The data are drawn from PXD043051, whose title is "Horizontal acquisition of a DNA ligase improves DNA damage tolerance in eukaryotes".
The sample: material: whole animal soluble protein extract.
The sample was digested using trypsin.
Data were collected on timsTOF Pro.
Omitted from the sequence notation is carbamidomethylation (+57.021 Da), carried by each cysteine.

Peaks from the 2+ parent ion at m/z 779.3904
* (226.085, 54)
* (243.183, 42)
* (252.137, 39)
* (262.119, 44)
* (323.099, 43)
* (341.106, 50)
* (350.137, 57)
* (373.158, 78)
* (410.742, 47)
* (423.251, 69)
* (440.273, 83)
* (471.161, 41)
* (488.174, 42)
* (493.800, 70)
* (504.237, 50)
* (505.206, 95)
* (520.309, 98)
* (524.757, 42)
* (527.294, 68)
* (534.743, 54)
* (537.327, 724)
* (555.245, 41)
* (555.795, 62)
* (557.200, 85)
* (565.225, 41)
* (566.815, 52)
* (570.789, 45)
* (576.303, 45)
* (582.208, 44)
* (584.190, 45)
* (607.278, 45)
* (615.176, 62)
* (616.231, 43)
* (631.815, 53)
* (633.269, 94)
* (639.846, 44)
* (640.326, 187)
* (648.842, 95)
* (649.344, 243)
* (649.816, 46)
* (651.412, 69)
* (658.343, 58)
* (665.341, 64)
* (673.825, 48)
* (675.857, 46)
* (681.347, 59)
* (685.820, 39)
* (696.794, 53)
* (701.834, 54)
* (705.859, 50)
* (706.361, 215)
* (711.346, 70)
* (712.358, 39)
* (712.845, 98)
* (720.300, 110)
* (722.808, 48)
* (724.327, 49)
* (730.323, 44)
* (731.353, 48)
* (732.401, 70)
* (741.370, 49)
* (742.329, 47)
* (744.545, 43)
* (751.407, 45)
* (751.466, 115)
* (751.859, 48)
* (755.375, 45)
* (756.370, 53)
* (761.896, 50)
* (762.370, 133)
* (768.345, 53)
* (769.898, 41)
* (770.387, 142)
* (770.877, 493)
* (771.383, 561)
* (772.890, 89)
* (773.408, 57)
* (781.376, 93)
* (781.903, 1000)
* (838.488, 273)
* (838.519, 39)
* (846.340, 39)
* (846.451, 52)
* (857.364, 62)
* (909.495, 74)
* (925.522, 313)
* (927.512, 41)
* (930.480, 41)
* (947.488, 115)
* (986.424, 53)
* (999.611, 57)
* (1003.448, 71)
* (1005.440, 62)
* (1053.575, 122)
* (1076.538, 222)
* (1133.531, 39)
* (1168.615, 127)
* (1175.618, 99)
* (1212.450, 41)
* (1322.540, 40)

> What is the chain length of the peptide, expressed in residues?
Its length is 13 residues.

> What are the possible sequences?
FNQDQSSTLPHKR
Assignment confidence: very strong, 99%

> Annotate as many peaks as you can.
m/z 440.273: y3
m/z 537.327: y4
m/z 751.466: y6
m/z 838.488: y7
m/z 925.522: y8
m/z 1053.575: y9
m/z 527.294: y9++
m/z 1168.615: y10
m/z 648.842: y11++
m/z 705.859: y12++
m/z 262.119: b2
m/z 505.206: b4
m/z 633.269: b5
m/z 720.300: b6
m/z 423.251: y3-NH3
m/z 520.309: y4-NH3
m/z 410.742: y7-H2O++
m/z 576.303: y10-NH3++
m/z 640.326: y11-NH3++
m/z 373.158: b3-NH3
m/z 488.174: b4-NH3
m/z 616.231: b5-NH3
m/z 1003.448: b9-H2O
m/z 770.387: prec-H2O++
m/z 770.877: prec-NH3++
m/z 771.383: prec-NH3++ M+1

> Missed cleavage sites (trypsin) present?
Uncut after K12; total 1.